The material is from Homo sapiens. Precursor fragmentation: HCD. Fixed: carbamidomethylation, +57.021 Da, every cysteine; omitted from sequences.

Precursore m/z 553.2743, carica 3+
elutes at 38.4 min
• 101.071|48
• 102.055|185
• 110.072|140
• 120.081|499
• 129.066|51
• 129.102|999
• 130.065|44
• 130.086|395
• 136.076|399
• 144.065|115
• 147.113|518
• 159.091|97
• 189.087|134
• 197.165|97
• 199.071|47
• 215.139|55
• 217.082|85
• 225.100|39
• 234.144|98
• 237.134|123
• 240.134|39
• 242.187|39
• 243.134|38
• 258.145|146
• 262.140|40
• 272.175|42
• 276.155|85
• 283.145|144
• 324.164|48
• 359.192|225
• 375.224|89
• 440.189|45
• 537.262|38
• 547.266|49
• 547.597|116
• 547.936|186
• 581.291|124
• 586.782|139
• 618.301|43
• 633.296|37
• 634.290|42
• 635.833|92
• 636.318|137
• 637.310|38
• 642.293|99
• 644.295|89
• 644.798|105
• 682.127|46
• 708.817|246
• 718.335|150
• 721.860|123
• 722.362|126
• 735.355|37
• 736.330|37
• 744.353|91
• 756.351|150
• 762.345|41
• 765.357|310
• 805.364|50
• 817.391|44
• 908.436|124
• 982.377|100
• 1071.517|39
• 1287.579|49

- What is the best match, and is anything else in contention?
  KLEDTYFDRDVEK (99%)

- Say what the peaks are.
  - y1, 147.11
- y2, 276.16
- y3, 375.22
- y7, 908.44
- y8, 1071.52
- y9++, 586.78
- y10, 1287.58
- y10++, 644.30
- y11++, 708.82
- y12++, 765.36
- b2, 242.19
- b10++, 642.29
- b12++, 756.35
- y1-H2O, 129.10
- y1-NH3, 130.09
- y2-H2O, 258.15
- y6-NH3, 744.35
- b10-H2O++, 633.30
- parent-H2O+++, 547.27
- parent-NH3+++, 547.60
- int DT-CO, 189.09
- int DT-H2O, 199.07
- int LE-CO, 215.14
- int DT, 217.08
- int LE, 243.13
- Imm-E, 102.06
- Imm-F, 120.08
- Imm-Y, 136.08
- parent-NH3+++ M+1, 547.94
- y10++ M+1, 644.80

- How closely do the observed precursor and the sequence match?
  Calc. m/z 553.2738, error +0.9 ppm.